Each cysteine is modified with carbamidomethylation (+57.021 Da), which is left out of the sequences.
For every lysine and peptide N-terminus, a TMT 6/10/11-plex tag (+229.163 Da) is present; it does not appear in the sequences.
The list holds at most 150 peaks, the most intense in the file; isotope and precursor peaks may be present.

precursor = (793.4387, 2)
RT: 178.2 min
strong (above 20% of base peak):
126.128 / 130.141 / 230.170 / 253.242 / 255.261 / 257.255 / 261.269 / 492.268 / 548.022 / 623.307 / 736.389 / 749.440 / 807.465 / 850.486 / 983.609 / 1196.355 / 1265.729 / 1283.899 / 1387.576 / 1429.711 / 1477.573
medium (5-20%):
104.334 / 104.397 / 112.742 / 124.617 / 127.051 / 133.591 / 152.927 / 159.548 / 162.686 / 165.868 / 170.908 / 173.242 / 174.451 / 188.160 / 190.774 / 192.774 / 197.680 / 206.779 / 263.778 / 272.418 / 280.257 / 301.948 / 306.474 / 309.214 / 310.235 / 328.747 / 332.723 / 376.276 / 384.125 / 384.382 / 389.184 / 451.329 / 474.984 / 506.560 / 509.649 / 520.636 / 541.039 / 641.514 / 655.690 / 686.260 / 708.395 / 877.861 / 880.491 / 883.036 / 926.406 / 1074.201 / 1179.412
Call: FDMITPFEK
Confidence in the match: 90%
Precursor error: +0.1 ppm; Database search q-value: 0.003; Protein's organism: Mytilus galloprovincialis; Precursor neutral mass: 1584.863 Da; Stretches of unproven order: F1-D2, P6-E8
Peak labels: 126.128: tag reporter, 130.141: tag reporter, 230.170: whole tag, 376.276: y1+, 492.268: b2+, 623.307: b3+, 708.395: a4+, 736.389: b4+, 749.440: y4+, 850.486: y5+

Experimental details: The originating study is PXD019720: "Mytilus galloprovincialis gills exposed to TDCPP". Taxon: Mytilus galloprovincialis. Digestion of the proteins employed trypsin. The mass spectrometer was LTQ Orbitrap Elite.